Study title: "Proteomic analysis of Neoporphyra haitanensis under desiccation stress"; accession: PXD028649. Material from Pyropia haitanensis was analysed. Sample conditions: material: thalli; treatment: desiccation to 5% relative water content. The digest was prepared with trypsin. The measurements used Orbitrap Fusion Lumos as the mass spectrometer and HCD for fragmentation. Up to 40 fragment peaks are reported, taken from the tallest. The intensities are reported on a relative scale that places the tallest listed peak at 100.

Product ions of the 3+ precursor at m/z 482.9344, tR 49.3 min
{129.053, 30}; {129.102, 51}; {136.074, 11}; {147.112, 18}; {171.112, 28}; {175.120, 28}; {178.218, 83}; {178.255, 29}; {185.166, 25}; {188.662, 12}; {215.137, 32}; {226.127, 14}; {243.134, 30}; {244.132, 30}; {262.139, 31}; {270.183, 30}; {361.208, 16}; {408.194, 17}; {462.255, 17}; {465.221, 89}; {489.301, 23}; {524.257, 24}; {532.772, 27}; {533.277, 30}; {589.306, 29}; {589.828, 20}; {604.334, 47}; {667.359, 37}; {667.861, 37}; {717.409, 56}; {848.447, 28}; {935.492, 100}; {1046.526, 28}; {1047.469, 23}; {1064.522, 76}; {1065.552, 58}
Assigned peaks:
935.492  y8+
1064.522  y9+
717.409  y6+
129.102  y1-H2O+
604.334  y5+
667.861  y12++ 13C
667.359  y12++
215.137  int. IE-CO
262.139  y2+
270.183  b3+
243.134  int. IE
533.277  y9++ 13C
244.132  y2-H2O+
589.306  y10++
848.447  y7+
171.112  b2+
1046.526  y9-H2O+
532.772  y9++
524.257  y9-NH3++
489.301  y4+
147.112  y1+
361.208  y3+
Sequences that fit:
  IGVIESMLDKVDK - 0.99
Mods: none | Molecular formula: C63H111N15O21S | Precursor error: +1.0 ppm | Intensity explained: 64% | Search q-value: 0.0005 | Observed mass: 1445.781 Da